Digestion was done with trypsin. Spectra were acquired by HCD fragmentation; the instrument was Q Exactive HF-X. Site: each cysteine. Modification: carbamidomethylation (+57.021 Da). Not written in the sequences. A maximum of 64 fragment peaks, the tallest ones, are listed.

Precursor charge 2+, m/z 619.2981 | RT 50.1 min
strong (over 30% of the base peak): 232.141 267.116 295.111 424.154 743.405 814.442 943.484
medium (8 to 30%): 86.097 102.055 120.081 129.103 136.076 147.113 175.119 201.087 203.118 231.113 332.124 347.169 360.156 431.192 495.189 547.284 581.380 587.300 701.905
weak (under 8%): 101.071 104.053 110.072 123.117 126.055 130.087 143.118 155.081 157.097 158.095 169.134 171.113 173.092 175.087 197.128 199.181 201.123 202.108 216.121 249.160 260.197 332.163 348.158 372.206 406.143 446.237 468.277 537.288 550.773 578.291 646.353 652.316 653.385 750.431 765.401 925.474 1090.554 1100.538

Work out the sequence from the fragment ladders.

For precursor m/z 619.2981 and charge 2+: neutral mass 1236.582 Da.

Reading from the C-terminal end, the y series starts at water plus a proton (19.018):
y1 175.119: +156.101 = R
y2 232.141: +57.022 = G
y3 347.169: +115.028 = D
y4 446.237: +99.068 = V
y5 547.284: +101.047 = T
y6 646.353: +99.069 = V
y7 743.405: +97.052 = P
y8 814.442: +71.037 = A
y9 943.484: +129.042 = E
y10 1090.554: +147.070 = F
From the final y ion to the full peptide (MH+): 147.03 = M(+15.99)

We read the b series from the N-terminus, starting from a proton (1.007):
b2 295.111: +294.104 = maybe F + M(+15.99), or M + Y; order not shown
b3 424.154: +129.043 = E
b4 495.189: +71.035 = A

With a calculated mass of 1236.581 Da, M(+15.99)FEAPVTVDGR is the matched peptide.

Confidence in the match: confident
Peak identities:
imm. E	102.055
imm. M	104.053
imm. F	120.081
y1-NH3	158.095
internal PV-CO	169.134
internal EA-CO	173.092
y1	175.119
internal PV	197.128
internal EA	201.087
internal VT	201.123
b2-CH4SO	231.113
y2	232.141
a2	267.116
b2	295.111
y3	347.169
internal FEA	348.158
b3-CH4SO	360.156
y7++	372.206
b3-H2O	406.143
b3	424.154
b4-CH4SO	431.192
y4	446.237
b4	495.189
y5	547.284
precursor-CH4SO++	587.300
y6	646.353
y7	743.405
y8	814.442
y9-H2O	925.474
y9	943.484
y10	1090.554